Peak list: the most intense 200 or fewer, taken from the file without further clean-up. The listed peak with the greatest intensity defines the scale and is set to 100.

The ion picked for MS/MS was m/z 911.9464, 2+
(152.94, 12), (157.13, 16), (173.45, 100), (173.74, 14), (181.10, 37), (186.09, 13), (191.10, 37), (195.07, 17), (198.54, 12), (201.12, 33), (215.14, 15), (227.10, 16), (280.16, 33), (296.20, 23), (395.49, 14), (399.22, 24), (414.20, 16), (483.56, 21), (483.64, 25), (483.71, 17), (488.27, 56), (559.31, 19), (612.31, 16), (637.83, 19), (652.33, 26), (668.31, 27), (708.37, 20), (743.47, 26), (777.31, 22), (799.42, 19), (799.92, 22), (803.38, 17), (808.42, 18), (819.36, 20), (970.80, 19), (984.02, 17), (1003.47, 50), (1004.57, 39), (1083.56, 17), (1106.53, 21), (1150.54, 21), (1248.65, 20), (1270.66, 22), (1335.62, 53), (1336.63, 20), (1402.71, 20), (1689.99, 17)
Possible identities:
1. IGQDEFEALFNAPTVTA (very likely, 90%)
Modifications: none
Chemical formula: C82H123N19O28
Monoisotopic mass: 1821.8785 Da
Precursor error: -0.1 ppm
Explained intensity: 27%
Cleavages seen: 7 of 16
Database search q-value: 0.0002
Protein match: ATP-dependent zinc metalloprotease FtsH (ftsH, C0DBI5)
Residues: 579-595
Taxon: [Clostridium] asparagiforme
Measured neutral mass: 1821.878 Da
Residues the ladder does not order: I1-D4, E5-E7, A8-L9, P13-V15, T16-A17
Assigned peaks: y2 at 191.10 | y5 at 488.27 | y6 at 559.31 | b4 at 414.20 | b7 at 819.36 | b9 at 1003.47 | b10 at 1150.54 | b12 at 1335.62 | int(PTVT) at 399.22 | b12 iso1 at 1336.63

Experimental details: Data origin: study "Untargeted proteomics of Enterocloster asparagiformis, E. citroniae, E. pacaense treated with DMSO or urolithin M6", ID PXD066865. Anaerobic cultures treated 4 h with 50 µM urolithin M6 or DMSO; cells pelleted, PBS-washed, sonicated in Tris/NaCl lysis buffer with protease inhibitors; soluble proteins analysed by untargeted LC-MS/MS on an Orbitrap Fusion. Sample details: material: cell lysate; treatment: vehicle (DMSO); time: 4 h. Proteolysis: trypsin. Source instrument: Orbitrap Fusion.